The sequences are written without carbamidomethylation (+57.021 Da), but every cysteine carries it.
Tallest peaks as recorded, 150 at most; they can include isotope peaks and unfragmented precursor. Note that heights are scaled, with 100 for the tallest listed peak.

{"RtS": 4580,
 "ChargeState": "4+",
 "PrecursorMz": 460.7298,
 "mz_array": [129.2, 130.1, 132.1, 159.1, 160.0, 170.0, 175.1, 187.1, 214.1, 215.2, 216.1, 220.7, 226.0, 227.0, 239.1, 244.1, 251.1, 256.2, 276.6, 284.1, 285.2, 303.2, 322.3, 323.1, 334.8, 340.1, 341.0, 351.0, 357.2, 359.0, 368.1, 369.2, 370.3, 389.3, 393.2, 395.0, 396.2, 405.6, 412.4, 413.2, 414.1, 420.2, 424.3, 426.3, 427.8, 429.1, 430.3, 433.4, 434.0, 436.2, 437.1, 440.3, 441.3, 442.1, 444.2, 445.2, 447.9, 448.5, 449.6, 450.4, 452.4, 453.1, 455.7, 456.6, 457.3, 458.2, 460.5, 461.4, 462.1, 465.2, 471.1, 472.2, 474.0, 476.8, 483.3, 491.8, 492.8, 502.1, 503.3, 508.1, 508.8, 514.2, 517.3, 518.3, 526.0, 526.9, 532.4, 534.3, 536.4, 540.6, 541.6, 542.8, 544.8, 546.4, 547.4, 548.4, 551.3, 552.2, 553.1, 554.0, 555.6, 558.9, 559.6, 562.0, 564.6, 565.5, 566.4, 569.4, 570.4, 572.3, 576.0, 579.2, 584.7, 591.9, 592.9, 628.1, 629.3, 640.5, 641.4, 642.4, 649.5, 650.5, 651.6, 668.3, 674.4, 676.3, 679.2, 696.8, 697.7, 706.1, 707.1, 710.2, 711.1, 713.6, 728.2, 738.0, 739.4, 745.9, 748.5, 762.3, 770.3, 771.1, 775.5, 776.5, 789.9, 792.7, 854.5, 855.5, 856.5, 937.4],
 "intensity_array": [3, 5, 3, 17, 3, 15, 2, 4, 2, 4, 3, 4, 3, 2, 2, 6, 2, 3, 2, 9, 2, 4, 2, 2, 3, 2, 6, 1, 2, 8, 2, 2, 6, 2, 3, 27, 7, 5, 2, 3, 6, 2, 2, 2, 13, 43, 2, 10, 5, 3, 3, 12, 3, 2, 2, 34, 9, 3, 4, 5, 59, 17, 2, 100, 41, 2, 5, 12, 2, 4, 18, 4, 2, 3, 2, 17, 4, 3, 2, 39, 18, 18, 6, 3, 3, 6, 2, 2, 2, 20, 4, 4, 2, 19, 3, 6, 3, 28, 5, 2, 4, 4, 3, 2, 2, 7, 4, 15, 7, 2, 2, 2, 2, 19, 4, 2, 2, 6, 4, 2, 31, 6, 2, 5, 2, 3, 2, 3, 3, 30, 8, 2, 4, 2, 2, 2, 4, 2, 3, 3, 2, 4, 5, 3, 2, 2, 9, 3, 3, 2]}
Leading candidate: WNELDSLKDAVEHQR
Confidence: 99%
Elemental formula: C79H122N24O27; Theoretical neutral mass: 1838.8911 Da; Matched intensity: 37%; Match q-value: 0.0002; Protein: Kinectin (KTN1, Q86UP2); Position in protein: 1012-1026; Taxon: Homo sapiens; Observed mass: 1838.890 Da; Peptide ends: one end was not made by the enzyme; Stretches of unproven order: W1-N2, S6-L7, Q14-R15
What each peak is: 303.2: y2; 440.3: y3; 569.4: y4; 668.3: y5; 739.4: y6; 854.5: y7; 427.8: y7++; 491.8: y8++; 591.9: y10++; 395.0: y10+++; 649.5: y11++; 433.4: y11+++; 706.1: y12++; 471.1: y12+++; 514.2: y13+++; 284.1: b2-NH3; 552.2: y14+++ or y4-NH3; 456.6: prec-H2O++++; 159.1: immonium W; 441.3: y3 13C; 570.4: y4 13C; 855.5: y7 13C

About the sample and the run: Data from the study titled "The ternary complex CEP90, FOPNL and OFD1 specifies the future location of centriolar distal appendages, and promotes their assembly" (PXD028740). Sample species: Homo sapiens. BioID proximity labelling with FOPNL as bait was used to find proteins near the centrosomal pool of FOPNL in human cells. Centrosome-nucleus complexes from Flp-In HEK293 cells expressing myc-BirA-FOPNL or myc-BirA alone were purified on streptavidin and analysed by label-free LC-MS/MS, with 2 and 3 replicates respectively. Recorded for this sample: strain: HEK293 Flp-In T-REx; material: centrosome-nucleus complexes; extract: streptavidin pull-down (BioID). Protease: trypsin. Fragmentation was carried out by CID, with Orbitrap Fusion as the instrument. The fragment scans are low resolution (about ±0.5 m/z).